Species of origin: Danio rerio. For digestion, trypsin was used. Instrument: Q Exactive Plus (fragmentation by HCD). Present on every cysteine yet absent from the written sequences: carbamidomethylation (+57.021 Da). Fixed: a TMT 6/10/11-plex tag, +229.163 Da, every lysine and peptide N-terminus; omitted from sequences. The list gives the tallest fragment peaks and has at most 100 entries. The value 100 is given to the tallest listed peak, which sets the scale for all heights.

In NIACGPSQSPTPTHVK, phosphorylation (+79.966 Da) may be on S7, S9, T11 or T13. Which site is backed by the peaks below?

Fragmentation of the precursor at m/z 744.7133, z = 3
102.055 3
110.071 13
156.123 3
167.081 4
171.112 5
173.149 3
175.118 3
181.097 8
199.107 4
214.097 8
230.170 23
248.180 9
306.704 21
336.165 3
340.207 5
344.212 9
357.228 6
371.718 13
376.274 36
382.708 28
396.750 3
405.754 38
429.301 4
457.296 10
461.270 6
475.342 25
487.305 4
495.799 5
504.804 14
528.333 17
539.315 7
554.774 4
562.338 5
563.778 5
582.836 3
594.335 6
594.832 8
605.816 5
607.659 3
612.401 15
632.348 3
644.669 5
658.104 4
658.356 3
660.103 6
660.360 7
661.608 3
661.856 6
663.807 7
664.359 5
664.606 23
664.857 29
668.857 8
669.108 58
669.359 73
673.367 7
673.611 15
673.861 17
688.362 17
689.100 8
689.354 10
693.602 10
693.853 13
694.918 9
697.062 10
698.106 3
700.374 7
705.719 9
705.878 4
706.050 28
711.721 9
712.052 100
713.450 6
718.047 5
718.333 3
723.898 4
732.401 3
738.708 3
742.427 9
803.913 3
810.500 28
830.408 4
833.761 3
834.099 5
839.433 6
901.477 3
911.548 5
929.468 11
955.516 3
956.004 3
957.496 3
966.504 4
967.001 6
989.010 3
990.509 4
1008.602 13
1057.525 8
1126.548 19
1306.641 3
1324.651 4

Judged by b7 at 929.468 and b8 at 1057.525, the fit is to S9 and not to S7. A modification at S9 accounts for y7(2+) at 504.804, y6 at 911.548 and y7 at 1008.602, whereas one at T11 does not. Putting the modification on S9 matches y5(2+) at 405.754, y7(2+) at 504.804 and y5 at 810.500; putting it on T13 does not. The site of modification is S9; the peptide is NIACGPSQS[Phospho]PTPTHVK.

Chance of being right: 99%
Matched peaks: 110.071 imm. H, 171.112 PT-28 internal, 181.097 PT-18 internal, 199.107 PT internal, 230.170 intact tag, 306.704 y3(2+), 336.165 PTH internal, 344.212 b1, 357.228 y4(2+), 376.274 y1, 396.750 y5-18(2+), 405.754 y5(2+), 429.301 a2, 457.296 b2, 475.342 y2, 495.799 y7-18(2+), 504.804 y7(2+), 528.333 b3, 539.315 y8-98(2+), 612.401 y3, 688.362 b4, 712.052 precursor-98(3+), 713.450 y4, 723.898 y12-98(2+), 738.708 precursor-18(3+), 803.913 y13-98(2+), 810.500 y5, 830.408 b14-98(2+), 839.433 y14-98(2+), 901.477 a7, 911.548 y6, 929.468 b7, 1008.602 y7, 1057.525 b8, 1126.548 b9-98, 1324.651 b11-98